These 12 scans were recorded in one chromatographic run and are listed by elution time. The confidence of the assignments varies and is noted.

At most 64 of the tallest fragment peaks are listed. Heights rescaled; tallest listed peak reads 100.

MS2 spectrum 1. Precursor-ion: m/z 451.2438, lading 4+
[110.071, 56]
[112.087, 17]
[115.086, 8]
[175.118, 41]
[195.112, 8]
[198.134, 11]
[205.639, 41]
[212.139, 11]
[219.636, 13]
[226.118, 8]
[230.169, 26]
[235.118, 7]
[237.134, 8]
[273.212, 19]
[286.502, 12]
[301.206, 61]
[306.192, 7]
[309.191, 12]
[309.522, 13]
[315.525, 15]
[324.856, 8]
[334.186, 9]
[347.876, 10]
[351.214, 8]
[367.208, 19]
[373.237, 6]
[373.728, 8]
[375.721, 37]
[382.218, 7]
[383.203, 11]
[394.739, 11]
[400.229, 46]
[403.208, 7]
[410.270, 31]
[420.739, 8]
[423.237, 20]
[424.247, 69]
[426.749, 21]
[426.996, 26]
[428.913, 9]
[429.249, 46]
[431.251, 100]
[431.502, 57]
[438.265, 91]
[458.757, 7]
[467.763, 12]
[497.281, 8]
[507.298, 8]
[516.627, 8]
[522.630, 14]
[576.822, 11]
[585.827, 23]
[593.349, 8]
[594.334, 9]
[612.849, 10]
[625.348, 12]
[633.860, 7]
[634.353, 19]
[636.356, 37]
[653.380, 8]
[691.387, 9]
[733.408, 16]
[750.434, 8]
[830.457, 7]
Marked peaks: 175.12 [y1], 400.23 [y3], 653.38 [y5], 750.43 [y6], 375.72 [y6^2], 424.25 [y7^2], 301.21 [b1], 438.27 [b2], 219.64 [b2^2], 394.74 [b5^2], 382.22 [y3-H2O], 383.20 [y3-NH3], 636.36 [y5-NH3], 733.41 [y6-NH3], 367.21 [y6-NH3^2], 830.46 [y7-NH3], 458.76 [y8-H3PO4^2], 633.86 [y11-H3PO4^2], 429.25 [b6-H3PO4^2], 273.21 [a1], 410.27 [a2], 426.75 [p-H3PO4^4], 195.11 [int. PP], 226.12 [int. PQ], 235.12 [int. HP], 351.21 [int. PPR], 110.07 [immonium H], 112.09 [immonium R-NH3], 230.17 [whole tag], 427.00 [p-H3PO4^4 iso1]
Peptide call: (+229.16)-AHPPRS(+79.97)PPPRPQR
Chance of being right: 99%

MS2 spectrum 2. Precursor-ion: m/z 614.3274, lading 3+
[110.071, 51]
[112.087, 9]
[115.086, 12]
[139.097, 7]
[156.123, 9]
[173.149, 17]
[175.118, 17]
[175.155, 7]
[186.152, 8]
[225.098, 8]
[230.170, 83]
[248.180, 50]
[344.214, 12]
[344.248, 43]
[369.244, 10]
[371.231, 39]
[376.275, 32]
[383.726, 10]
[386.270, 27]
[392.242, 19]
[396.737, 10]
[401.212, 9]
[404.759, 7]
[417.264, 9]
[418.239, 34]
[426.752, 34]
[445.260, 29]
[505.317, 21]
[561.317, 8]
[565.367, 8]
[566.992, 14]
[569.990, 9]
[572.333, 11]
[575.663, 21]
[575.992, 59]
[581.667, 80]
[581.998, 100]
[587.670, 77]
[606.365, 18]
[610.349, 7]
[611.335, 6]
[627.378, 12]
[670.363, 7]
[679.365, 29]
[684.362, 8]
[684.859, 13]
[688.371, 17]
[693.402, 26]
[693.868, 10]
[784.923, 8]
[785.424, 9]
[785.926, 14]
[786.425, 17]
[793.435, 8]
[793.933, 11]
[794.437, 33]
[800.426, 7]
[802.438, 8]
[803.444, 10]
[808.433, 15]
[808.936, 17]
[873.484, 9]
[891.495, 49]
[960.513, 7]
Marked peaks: 376.28 [y1], 505.32 [y2], 606.37 [y3], 693.40 [y4], 794.44 [y5], 891.50 [y6], 386.27 [b1], 627.38 [b4], 392.24 [b5^2], 873.48 [y6-H2O], 960.51 [y7-H3PO4], 679.37 [y11-H3PO4^2], 610.35 [b4-NH3], 383.73 [b5-NH3^2], 426.75 [b6-H3PO4^2], 684.36 [b11-H3PO4^2], 581.67 [p-H3PO4^3], 112.09 [immonium R-NH3], 230.17 [whole tag], 582.00 [p-H3PO4^3 iso1], 684.86 [b11-H3PO4^2 iso1]
Peptide call: (+229.16)-RPSGRS(+79.97)PTSTEK(+229.16)
Chance of being right: 99%

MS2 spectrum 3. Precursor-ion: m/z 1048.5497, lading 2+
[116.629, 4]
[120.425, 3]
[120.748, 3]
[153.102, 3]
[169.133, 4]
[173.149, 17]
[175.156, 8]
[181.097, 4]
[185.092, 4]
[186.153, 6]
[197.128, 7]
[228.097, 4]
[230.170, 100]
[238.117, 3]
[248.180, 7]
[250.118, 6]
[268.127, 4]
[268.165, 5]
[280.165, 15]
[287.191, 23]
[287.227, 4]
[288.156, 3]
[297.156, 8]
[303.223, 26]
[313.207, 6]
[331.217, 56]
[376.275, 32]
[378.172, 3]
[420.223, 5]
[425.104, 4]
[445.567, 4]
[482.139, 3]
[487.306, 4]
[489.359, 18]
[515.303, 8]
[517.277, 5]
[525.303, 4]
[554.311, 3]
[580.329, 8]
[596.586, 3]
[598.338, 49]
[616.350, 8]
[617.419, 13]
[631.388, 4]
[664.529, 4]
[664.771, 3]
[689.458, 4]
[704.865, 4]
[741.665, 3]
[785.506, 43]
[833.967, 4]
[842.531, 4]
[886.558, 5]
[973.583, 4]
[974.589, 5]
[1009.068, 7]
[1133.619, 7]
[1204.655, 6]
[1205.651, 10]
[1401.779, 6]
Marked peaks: 376.28 [y1], 489.36 [y2], 617.42 [y3], 785.51 [y5], 886.56 [y6], 973.58 [y7], 1133.62 [y8], 1204.66 [y9], 331.22 [b1], 515.30 [b3], 598.34 [b4-H3PO4], 303.22 [a1], 169.13 [int. PV-CO], 185.09 [int. PS], 197.13 [int. PV], 268.17 [int. PVA], 297.16 [int. PAQ], 230.17 [whole tag], 974.59 [y7 iso1]
Peptide call: (+229.16)-TPST(+79.97)PVAC(+57.02)STPAQLK(+229.16)
Chance of being right: 99%

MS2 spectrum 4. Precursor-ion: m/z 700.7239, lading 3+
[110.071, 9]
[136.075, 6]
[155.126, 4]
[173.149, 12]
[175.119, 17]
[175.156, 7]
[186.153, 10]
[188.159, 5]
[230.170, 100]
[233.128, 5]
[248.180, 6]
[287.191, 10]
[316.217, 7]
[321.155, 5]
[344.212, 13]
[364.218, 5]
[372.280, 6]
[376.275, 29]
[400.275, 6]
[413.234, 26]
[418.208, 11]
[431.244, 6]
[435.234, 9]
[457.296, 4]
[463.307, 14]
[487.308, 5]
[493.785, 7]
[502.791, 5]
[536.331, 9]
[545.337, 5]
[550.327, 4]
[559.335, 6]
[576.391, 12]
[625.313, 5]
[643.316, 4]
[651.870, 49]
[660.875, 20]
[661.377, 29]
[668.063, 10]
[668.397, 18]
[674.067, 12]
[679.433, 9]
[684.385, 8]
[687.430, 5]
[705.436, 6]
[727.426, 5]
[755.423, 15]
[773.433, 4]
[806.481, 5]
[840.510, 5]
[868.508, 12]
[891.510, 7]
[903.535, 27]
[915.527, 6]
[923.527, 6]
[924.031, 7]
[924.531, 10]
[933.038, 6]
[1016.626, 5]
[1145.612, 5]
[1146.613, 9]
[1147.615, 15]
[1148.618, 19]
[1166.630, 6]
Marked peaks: 376.28 [y1], 463.31 [y2], 576.39 [y3], 705.44 [y4], 806.48 [y5], 903.54 [y6], 1016.63 [y7], 344.21 [b1], 431.24 [b2], 413.23 [b2-H2O], 493.79 [b5-H3PO4^2], 550.33 [b6-H3PO4^2], 316.22 [a1], 668.06 [p-H3PO4^3], 230.17 [whole tag], 668.40 [p-H3PO4^3 iso1]
Peptide call: (+229.16)-NSS(+79.97)EK(+229.16)LPTELSK(+229.16)
Chance of being right: 80%
Runners-up: (+229.16)-NS(+79.97)SEK(+229.16)LPTELSK(+229.16) (prob. 20%)

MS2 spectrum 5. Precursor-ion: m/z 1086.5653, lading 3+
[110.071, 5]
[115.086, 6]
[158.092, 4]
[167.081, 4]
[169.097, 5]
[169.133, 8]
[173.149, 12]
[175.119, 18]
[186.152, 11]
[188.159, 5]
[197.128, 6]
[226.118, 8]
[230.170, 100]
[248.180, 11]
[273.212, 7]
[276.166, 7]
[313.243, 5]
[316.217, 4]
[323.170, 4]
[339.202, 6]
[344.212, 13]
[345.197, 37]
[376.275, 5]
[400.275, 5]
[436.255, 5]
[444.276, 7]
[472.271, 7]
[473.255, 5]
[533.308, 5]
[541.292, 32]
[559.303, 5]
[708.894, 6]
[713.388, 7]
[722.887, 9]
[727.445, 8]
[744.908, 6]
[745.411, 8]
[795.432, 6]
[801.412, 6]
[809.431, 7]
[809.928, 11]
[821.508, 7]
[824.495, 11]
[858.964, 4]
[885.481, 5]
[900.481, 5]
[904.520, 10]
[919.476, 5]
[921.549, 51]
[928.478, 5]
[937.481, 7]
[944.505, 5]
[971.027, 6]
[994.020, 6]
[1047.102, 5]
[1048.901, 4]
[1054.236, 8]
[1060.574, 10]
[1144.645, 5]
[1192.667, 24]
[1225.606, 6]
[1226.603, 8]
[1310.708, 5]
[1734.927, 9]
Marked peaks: 175.12 [y1], 276.17 [y2], 727.45 [y6], 824.50 [y7], 921.55 [y8], 1192.67 [y11], 1734.93 [y17], 344.21 [b1], 472.27 [b2], 158.09 [y1-NH3], 904.52 [y8-NH3], 858.96 [y17-H2O^2], 541.29 [b3-H3PO4], 713.39 [b9-H3PO4^2], 316.22 [a1], 444.28 [a2], 323.17 [int. PPQ], 339.20 [int. PQL], 436.26 [int. PPQL], 533.31 [int. PPPQL], 885.48 [int. PTEAEK(+229.16)], 230.17 [whole tag]
Peptide call: (+229.16)-NQS(+79.97)PTEAEK(+229.16)PASSSLPSSPPPQLLTR
Chance of being right: 45%
Runners-up: (+229.16)-NQSPT(+79.97)EAEK(+229.16)PASSSLPSSPPPQLLTR (prob. 40%)

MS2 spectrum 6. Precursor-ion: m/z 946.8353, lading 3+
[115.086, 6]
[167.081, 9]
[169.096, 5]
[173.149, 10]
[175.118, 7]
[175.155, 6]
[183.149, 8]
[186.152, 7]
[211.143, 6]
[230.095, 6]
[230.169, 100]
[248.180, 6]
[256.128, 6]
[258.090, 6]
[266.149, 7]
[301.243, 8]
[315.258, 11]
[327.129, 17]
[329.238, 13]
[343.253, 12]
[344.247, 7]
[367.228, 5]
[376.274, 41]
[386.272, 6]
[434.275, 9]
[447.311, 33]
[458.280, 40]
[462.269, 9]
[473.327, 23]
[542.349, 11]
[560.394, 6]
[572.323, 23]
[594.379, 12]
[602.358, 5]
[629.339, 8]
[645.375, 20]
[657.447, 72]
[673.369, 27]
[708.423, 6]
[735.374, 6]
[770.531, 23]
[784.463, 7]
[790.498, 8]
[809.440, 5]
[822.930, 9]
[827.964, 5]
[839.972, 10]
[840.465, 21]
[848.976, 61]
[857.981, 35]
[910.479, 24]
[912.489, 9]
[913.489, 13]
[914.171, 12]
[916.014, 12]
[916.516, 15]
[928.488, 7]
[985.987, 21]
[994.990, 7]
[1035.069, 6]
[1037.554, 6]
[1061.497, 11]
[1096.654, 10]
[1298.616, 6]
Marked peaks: 376.27 [y1], 447.31 [y2], 560.39 [y3], 657.45 [y4], 770.53 [y5], 1096.65 [y8], 916.01 [y15^2], 343.25 [b1], 458.28 [b2], 572.32 [b3], 673.37 [b4], 434.28 [y6-H2O^2], 910.48 [b7-H3PO4], 822.93 [b14-H3PO4^2], 985.99 [b17-H3PO4^2], 315.26 [a1], 645.38 [a4], 914.17 [p-H3PO4^3], 169.10 [int. PA], 183.15 [int. IP-CO], 211.14 [int. IP], 256.13 [int. SPA], 327.13 [int. PND], 230.17 [whole tag], 916.52 [y15^2 iso1]
Peptide call: (+229.16)-LDNTPAS(+79.97)PPRSPAEPNDIPIAK(+229.16)
Chance of being right: 90%
Runners-up: (+229.16)-LDNTPASPPRS(+79.97)PAEPNDIPIAK(+229.16) (prob. 5%)

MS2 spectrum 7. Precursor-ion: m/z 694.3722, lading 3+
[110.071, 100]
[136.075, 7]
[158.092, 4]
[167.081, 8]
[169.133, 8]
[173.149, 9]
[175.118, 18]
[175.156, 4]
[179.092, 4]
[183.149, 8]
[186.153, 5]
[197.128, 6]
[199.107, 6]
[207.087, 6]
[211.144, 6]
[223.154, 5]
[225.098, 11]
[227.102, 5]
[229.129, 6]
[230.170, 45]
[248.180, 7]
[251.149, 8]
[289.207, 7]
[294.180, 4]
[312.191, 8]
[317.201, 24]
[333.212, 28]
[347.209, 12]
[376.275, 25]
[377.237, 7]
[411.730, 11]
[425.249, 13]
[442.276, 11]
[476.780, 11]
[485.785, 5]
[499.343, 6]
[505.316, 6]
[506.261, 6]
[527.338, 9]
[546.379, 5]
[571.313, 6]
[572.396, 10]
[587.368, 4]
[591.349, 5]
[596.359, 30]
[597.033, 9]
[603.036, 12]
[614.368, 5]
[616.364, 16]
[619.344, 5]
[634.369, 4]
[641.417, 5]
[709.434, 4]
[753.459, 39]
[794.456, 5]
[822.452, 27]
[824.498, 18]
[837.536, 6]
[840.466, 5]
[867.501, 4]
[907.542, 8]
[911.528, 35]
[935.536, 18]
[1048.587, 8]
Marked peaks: 175.12 [y1], 442.28 [y4], 753.46 [y7], 377.24 [y7^2], 824.50 [y8], 911.53 [y9], 1048.59 [y10], 317.20 [b1], 527.34 [b3], 158.09 [y1-NH3], 229.13 [y2-NH3], 425.25 [y4-NH3], 596.36 [b4-H3PO4], 822.45 [b6-H3PO4], 935.54 [b7-H3PO4], 289.21 [a1], 499.34 [a3], 169.13 [int. PV-CO], 183.15 [int. PI-CO], 197.13 [int. PV], 199.11 [int. TP], 207.09 [int. HS-H2O], 211.14 [int. PI], 223.15 [int. LH-CO], 225.10 [int. HS], 227.10 [int. PE], 251.15 [int. LH], 294.18 [int. PLT-H2O], 312.19 [int. PLT], 110.07 [immonium H], 230.17 [whole tag]
Peptide call: (+229.16)-SPIS(+79.97)PELHSAPLTPVAR
Chance of being right: 99%

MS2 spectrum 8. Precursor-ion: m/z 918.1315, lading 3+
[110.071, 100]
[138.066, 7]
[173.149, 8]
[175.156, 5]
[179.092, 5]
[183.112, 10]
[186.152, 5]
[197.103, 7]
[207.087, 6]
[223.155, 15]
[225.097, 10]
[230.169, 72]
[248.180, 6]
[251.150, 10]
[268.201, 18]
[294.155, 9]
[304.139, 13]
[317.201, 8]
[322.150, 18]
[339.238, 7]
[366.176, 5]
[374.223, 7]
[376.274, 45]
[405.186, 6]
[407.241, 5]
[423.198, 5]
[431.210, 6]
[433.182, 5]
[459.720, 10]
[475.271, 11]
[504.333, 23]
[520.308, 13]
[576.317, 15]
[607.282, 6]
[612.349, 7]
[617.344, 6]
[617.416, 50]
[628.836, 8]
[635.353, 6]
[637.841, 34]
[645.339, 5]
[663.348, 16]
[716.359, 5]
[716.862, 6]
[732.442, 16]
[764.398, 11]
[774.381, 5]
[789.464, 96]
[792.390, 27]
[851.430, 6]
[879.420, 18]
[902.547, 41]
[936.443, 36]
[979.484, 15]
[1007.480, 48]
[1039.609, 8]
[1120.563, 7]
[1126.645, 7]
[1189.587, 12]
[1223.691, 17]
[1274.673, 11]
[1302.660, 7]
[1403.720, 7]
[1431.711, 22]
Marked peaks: 376.27 [y1], 504.33 [y2], 617.42 [y3], 732.44 [y4], 789.46 [y5], 902.55 [y6], 1039.61 [y7], 520.31 [y7^2], 1126.65 [y8], 1223.69 [y9], 612.35 [y9^2], 317.20 [b1], 374.22 [b2], 475.27 [b3], 576.32 [b4], 663.35 [b5], 792.39 [b6], 879.42 [b7], 936.44 [b8], 1007.48 [b9], 1120.56 [b10], 645.34 [b5-H2O], 774.38 [b6-H2O], 1189.59 [b11-H3PO4], 1302.66 [b12-H3PO4], 1431.71 [b13-H3PO4], 635.35 [a5], 764.40 [a6], 851.43 [a7], 979.48 [a9], 197.10 [int. SH-CO], 207.09 [int. SH-H2O], 223.16 [int. HI-CO], 225.10 [int. SH], 251.15 [int. HI], 304.14 [int. PSH-H2O], 322.15 [int. PSH], 423.20 [int. HIGD], 607.28 [int. PSHIGD], 110.07 [immonium H], 230.17 [whole tag]
Peptide call: (+229.16)-SGTTSESGALS(+79.97)LEPSHIGDLQK(+229.16)
Chance of being right: 99%

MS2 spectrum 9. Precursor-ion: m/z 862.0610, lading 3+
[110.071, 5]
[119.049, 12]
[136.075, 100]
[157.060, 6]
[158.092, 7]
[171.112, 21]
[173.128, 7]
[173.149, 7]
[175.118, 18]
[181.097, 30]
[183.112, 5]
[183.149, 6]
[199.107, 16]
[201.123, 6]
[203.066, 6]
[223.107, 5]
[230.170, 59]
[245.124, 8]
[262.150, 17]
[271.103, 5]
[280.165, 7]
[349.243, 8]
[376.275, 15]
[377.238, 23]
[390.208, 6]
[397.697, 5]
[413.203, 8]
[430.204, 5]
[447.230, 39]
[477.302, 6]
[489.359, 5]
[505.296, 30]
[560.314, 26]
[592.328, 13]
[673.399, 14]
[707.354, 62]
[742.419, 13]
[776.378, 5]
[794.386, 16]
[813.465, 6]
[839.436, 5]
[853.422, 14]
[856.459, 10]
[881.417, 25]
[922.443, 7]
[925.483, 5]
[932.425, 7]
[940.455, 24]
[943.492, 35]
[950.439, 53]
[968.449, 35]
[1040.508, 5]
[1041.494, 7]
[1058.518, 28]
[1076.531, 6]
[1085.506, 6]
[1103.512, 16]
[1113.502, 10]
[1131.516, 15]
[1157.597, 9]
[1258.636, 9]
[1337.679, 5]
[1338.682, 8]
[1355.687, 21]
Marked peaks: 175.12 [y1], 262.15 [y2], 390.21 [y3], 447.23 [y4], 560.31 [y5], 673.40 [y6], 377.24 [b1], 505.30 [b2], 592.33 [b3], 707.35 [b4], 794.39 [b5], 881.42 [b6], 968.45 [b7], 1131.52 [b8], 158.09 [y1-NH3], 245.12 [y2-NH3], 430.20 [y4-NH3], 742.42 [y7-H3PO4], 856.46 [y8-H3PO4], 943.49 [y9-H3PO4], 1058.52 [y10-H3PO4], 1157.60 [y11-H3PO4], 1258.64 [y12-H3PO4], 1355.69 [y13-H3PO4], 776.38 [b5-H2O], 950.44 [b7-H2O], 1113.50 [b8-H2O], 349.24 [a1], 477.30 [a2], 853.42 [a6], 940.46 [a7], 1103.51 [a8], 171.11 [int. LG], 173.13 [int. TV-CO], 181.10 [int. PT-H2O], 183.11 [int. TV-H2O], 199.11 [int. PT], 201.12 [int. TV], 203.07 [int. SD], 413.20 [int. PTVD], 136.08 [immonium Y], 230.17 [whole tag]
Peptide call: (+229.16)-FQSDSSSYPTVDSNS(+79.97)LLGQSR
Chance of being right: 98%

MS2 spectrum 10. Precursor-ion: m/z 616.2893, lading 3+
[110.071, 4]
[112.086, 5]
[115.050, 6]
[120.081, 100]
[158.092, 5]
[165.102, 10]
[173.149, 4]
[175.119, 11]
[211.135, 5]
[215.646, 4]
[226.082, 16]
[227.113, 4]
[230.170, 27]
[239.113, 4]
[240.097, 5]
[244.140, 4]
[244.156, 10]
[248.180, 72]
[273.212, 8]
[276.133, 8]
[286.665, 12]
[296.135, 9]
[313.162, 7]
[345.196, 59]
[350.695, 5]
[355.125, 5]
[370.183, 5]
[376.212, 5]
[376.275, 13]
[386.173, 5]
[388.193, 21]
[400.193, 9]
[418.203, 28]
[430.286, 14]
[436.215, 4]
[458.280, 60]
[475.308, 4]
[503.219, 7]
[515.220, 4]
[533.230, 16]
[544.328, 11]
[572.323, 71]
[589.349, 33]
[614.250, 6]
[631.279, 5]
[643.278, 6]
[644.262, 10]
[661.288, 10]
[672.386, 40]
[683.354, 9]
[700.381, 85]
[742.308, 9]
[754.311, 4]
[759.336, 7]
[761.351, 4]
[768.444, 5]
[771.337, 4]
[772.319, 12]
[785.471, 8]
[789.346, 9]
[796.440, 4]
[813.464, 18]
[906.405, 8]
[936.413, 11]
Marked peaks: 175.12 [y1], 345.20 [b1], 458.28 [b2], 572.32 [b3], 700.38 [b4], 813.46 [b5], 158.09 [y1-NH3], 244.14 [y2-H3PO4], 418.20 [y4-H3PO4], 533.23 [y5-H3PO4], 661.29 [y6-H3PO4], 789.35 [y7-H3PO4], 936.41 [y8-H3PO4], 683.35 [b4-NH3], 796.44 [b5-NH3], 430.29 [a2], 544.33 [a3], 672.39 [a4], 785.47 [a5], 276.13 [int. FQ], 112.09 [immonium R-NH3], 120.08 [immonium F], 230.17 [whole tag]
Peptide call: (+229.16)-DLNQLFQQDSSS(+79.97)R
Chance of being right: 50%
Runners-up: (+229.16)-DLNQLFQQDS(+79.97)SSR (prob. 25%); (+229.16)-DLNQLFQQDSS(+79.97)SR (prob. 20%)

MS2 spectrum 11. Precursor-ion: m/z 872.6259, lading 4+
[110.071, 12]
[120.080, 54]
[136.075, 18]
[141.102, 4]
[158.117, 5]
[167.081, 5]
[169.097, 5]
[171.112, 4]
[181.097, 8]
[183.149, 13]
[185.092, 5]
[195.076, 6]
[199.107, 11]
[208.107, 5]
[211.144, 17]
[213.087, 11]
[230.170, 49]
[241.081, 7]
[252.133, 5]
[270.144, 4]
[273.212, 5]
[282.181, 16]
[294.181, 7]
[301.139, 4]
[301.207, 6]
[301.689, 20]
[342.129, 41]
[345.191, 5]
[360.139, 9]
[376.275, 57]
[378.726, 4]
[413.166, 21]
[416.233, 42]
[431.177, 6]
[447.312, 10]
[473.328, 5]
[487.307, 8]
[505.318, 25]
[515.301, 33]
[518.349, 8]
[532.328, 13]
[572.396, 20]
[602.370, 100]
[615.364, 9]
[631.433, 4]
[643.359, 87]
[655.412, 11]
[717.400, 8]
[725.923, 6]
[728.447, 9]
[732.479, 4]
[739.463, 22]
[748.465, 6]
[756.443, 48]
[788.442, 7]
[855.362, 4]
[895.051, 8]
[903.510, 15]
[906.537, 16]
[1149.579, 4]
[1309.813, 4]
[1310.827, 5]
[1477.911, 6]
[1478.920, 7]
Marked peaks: 376.28 [y1], 505.32 [y2], 602.37 [y3], 301.69 [y3^2], 717.40 [y4], 301.21 [b1], 416.23 [b2], 515.30 [b3], 643.36 [b4], 756.44 [b5], 903.51 [b6], 1149.58 [b8], 273.21 [a1], 487.31 [a3], 615.36 [a4], 728.45 [a5], 171.11 [int. GL], 185.09 [int. DP-CO], 213.09 [int. DP], 342.13 [int. DPE], 413.17 [int. ADPE], 110.07 [immonium H], 120.08 [immonium F], 136.08 [immonium Y], 230.17 [whole tag]
Peptide call: (+229.16)-ADVQLFMDDDSYS(+79.97)HHS(+79.97)GLEYADPEK(+229.16)
Chance of being right: 15%
Runners-up: (+229.16)-ADVQLFMDDDS(+79.97)YSHHS(+79.97)GLEYADPEK(+229.16) (prob. 15%); (+229.16)-ADVQLFMDDDS(+79.97)YS(+79.97)HHSGLEYADPEK(+229.16) (prob. 10%); (+229.16)-ADVQLFMDDDS(+79.97)YSHHSGLEY(+79.97)ADPEK(+229.16) (prob. 10%)

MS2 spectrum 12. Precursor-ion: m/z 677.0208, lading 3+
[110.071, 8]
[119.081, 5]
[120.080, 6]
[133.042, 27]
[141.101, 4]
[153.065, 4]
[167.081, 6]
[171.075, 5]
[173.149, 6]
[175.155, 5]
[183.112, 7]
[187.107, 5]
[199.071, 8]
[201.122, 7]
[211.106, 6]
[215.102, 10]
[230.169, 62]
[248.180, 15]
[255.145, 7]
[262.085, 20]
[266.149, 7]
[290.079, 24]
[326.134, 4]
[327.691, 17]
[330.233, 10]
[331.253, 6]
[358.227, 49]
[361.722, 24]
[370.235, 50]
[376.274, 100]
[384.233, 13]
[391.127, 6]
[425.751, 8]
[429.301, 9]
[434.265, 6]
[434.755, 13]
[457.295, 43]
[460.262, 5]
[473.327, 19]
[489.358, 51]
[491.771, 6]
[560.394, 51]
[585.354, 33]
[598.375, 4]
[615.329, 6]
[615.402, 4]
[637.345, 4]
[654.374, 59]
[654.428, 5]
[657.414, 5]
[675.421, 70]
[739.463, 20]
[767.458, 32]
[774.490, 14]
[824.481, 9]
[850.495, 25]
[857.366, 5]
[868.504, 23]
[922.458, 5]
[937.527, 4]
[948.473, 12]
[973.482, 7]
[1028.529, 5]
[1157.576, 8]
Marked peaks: 376.27 [y1], 489.36 [y2], 560.39 [y3], 675.42 [y4], 774.49 [y5], 358.23 [b1], 457.30 [b2], 585.35 [b3], 657.41 [y4-H2O], 654.37 [b4-H3PO4], 767.46 [b5-H3PO4], 868.50 [b6-H3PO4], 948.47 [b6-H2O], 1028.53 [b7-H3PO4], 1157.58 [b8-H3PO4], 330.23 [a1], 429.30 [a2], 187.11 [int. VD-CO], 215.10 [int. VD], 262.09 [int. TC(+57.02)], 290.08 [int. C(+57.02)E], 391.13 [int. TC(+57.02)E], 133.04 [immonium C(cam)], 230.17 [whole tag]
Peptide call: (+229.16)-QVQS(+79.97)LTC(+57.02)EVDALK(+229.16)
Chance of being right: 99%

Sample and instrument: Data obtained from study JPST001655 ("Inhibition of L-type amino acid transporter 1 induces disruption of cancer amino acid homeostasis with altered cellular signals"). The sample was obtained from Homo sapiens. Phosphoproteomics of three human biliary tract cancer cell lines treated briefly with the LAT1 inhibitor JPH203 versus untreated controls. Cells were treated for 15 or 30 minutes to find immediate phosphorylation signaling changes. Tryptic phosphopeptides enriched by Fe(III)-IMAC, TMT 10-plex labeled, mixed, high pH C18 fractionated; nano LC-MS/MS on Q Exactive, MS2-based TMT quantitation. The sample: material: biliary tract cancer cells; strain: KKU-100; time: 15 min; extract: Fe(III)-IMAC phosphopeptide enrichment. Enzyme: trypsin. Measurements were performed with Q Exactive as the instrument.